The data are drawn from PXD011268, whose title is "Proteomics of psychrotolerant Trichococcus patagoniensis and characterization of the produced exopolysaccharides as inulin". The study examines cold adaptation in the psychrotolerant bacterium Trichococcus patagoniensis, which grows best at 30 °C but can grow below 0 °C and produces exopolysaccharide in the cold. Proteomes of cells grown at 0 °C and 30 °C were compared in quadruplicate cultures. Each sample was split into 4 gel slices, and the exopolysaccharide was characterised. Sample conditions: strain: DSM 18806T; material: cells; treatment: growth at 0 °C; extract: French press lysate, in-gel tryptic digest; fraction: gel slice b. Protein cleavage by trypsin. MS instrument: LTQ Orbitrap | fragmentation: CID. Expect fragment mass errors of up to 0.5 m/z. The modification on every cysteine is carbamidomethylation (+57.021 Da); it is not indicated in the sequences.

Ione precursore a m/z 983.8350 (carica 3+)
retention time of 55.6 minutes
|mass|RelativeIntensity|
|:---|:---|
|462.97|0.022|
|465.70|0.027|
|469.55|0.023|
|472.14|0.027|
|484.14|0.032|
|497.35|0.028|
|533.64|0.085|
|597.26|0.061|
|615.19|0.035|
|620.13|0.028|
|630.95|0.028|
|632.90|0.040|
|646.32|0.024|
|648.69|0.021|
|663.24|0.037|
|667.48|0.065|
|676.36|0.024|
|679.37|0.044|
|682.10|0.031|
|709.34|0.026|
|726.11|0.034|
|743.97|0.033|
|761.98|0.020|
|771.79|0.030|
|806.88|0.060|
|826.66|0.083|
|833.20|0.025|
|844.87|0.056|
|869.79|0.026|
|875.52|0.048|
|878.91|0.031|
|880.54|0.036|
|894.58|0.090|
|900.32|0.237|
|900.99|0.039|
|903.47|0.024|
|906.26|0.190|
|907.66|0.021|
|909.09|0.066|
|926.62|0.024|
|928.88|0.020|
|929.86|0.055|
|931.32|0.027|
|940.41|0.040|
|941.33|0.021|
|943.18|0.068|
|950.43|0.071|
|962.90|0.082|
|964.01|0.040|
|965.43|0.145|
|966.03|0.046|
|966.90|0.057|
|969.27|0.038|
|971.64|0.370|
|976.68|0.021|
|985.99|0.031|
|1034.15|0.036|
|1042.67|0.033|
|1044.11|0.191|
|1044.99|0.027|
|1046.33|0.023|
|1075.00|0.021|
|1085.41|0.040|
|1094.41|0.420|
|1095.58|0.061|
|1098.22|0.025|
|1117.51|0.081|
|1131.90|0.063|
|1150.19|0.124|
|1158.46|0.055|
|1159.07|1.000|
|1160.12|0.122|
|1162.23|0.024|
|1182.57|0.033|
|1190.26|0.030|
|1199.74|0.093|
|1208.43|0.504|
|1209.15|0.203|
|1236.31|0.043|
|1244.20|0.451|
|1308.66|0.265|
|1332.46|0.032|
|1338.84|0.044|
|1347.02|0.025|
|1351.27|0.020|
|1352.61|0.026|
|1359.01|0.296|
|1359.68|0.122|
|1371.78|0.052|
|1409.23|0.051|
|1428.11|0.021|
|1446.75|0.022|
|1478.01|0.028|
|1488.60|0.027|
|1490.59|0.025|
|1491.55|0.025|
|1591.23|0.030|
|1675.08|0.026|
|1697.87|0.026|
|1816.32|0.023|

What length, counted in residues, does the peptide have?
Residue count: 27.

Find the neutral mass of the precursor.
(m/z − 1.00728) × 3 = 2948.483 Da.

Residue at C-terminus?
K (lysine).

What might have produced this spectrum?
MTTEAVETDLVFAGLIGM(+15.99)IDPERPEAK [99%]

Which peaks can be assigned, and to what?
y_15²⁺ 806.88
y_7 826.66
y_16²⁺ 880.54
y_19²⁺ 1044.11
y_20²⁺ 1094.41
y_21-H2O²⁺ 1150.19
y_21²⁺ 1159.07
y_22-H2O²⁺ 1199.74
y_22²⁺ 1208.43
y_23²⁺ 1244.20
y_24²⁺ 1308.66
y_25²⁺ 1359.01
y_12 1371.78

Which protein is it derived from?
P-type Ca(2+) transporter (C8U37_10563, A0A2T5IMW7), residues 501 to 527.

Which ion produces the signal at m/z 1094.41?
m/z 1094.41 represents y_20²⁺, namely the last 20 residues (TDLVFAGLIGMIDPERPEAK), charge 2+.

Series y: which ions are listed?
y7, y12, y15, y16, y19, y20, y21, y22, y23, y24 and y25.

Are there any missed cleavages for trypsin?
Zero missed sites.